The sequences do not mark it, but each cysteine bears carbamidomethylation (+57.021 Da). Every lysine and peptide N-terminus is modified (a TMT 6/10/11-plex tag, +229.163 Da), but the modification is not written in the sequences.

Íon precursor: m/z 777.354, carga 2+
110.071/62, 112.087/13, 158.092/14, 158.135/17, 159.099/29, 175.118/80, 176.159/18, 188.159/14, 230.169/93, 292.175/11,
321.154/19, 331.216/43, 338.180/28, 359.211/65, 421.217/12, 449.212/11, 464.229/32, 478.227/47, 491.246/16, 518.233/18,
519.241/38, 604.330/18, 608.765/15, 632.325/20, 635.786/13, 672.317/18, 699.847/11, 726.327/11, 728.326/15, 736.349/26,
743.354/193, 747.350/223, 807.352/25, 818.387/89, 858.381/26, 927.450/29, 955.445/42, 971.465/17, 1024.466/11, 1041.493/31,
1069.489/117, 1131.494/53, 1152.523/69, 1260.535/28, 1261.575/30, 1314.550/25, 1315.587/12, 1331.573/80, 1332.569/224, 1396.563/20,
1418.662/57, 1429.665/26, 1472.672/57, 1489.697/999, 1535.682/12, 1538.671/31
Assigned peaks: 175.12 y1 +R | 338.18 y2 +Y | 807.35 y6 | 518.23 y8^2+ +LD | 359.21 b1 +E | 519.24 b2 +C | 632.33 b3 +L | 747.35 b4 +D | 818.39 b5 +A | 955.45 b6 +H | 478.23 b6^2+ | 1069.49 b7 +N | 608.77 b8^2+ +M(+15.99) | 158.09 y1-17 | 321.15 y2-17 | 421.22 y3-64 | 672.32 y5-64 | 743.35 y6-64 | 858.38 y7-64 | 971.47 y8-64 | 1131.49 y9-64 | 1152.52 b8-64 | 1315.59 b9-64 | 331.22 a1 | 491.25 a2 | 604.33 a3 | 927.45 a6 | 1041.49 a7 | 110.07 immonium H | 112.09 immonium R-17 | 230.17 whole tag
ID: ECLDAHNM(+15.99)YR
Chance of being right: 99%
Elemental formula: C61[13C]4H101N18[15N]O21S2 | Monoisotopic mass: 1552.6965 Da | Precursor neutral mass: 1552.693 Da

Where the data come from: The biological source of the sample is Nematostella vectensis. Recorded for this sample: material: decellularized mesoglea (extracellular matrix). The proteins had been digested by trypsin. Acquisition was done on Q Exactive.